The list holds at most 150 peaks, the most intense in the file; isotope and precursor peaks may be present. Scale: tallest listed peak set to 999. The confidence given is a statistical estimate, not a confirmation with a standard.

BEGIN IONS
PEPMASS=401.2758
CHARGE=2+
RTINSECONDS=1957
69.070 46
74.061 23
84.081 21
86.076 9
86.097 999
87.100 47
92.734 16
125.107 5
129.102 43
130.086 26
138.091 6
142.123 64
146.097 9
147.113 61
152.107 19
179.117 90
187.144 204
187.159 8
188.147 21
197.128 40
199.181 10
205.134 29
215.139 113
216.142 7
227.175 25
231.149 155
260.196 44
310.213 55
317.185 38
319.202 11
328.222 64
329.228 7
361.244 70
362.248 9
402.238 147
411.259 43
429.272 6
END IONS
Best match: ITLLTIK [0.98]
Chemical formula: C38H72N8O10
Calculated mass: 800.5371 Da
Intensity explained: 73%
Cleavages seen: 5 of 6
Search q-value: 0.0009
Observed mass: 800.537 Da
Peak annotations: 147.113 y1, 260.196 y2, 361.244 y3, 215.139 b2, 328.222 b3, 129.102 y1-18, 130.086 y1-17, 197.128 b2-18, 310.213 b3-18, 187.144 a2, 199.181 internal-LL-28, 227.175 internal-LL, 429.272 internal-TLLT, 74.061 T immonium, 84.081 K-17 immonium, 86.097 L/I immonium, 87.100 L/I immonium 13C, 188.147 a2 13C, 216.142 b2 13C, 329.228 b3 13C, 362.248 y3 13C

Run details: Protein digestion was performed with trypsin. Acquisition was done on Q Exactive.